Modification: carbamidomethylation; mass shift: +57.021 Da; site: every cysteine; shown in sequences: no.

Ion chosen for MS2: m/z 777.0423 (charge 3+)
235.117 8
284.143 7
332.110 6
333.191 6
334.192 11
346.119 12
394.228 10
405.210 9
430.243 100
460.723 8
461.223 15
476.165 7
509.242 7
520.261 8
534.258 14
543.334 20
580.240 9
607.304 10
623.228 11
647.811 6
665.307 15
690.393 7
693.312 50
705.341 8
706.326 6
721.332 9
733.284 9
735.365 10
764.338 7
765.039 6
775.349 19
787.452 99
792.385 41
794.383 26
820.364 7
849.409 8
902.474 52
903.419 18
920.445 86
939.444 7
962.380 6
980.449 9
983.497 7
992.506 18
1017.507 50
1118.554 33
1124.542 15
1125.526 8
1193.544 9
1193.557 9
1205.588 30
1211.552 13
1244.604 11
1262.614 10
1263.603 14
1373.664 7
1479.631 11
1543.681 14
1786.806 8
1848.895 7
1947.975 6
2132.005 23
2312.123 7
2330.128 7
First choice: ANCPHIVQFGSTDDPFLPWK
Est. probability: 0.99
Theoretical neutral mass: 2328.0997 Da
From protein: Serine hydrolase RBBP9 (Rbbp9, O88851)
Protein positions: 125-144
Species: Mus musculus
Order not fixed by the main ion series: A1-C3, P4-H5, W19-K20
Matched peaks:
  333.19 y(2) +WK
  430.24 y(3) +P
  543.33 y(4) +L
  690.39 y(5) +F
  787.45 y(6) +P
  394.23 y(6)^2+
  902.47 y(7) +D
  1017.51 y(8) +D
  1118.55 y(9) +T
  1205.59 y(10) +S
  1262.61 y(11) +G
  705.34 y(12)^2+ +F
  992.51 y(17)^2+
  346.12 b(3) +ANC
  580.24 b(5) +PH
  693.31 b(6) +I
  792.39 b(7) +V
  920.45 b(8) +Q
  460.72 b(8)^2+
  534.26 b(9)^2+ +F
  1124.54 b(10) +G
  1211.55 b(11) +S
  820.36 b(15)^2+
  1786.81 b(16) +F
  1244.60 y(11)-H2O
  983.50 y(17)-H2O^2+
  775.35 b(7)-NH3
  903.42 b(8)-NH3
  1193.56 b(11)-H2O
  647.81 b(12)-H2O^2+
  284.14 internal PW
  332.11 internal TDD

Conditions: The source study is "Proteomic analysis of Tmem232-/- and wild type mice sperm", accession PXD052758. Taxonomy: Mus musculus. Sample details: material: sperm from caudal epididymis; time: 8 weeks old; multiplexed genotypes: Tmem232 knockout and wild type. Proteins were cut into peptides with trypsin. The mass spectrometer used for acquisition was timsTOF Pro. These are deconvoluted peaks, so an ion of higher charge, the precursor included, can appear at its 1+ m/z.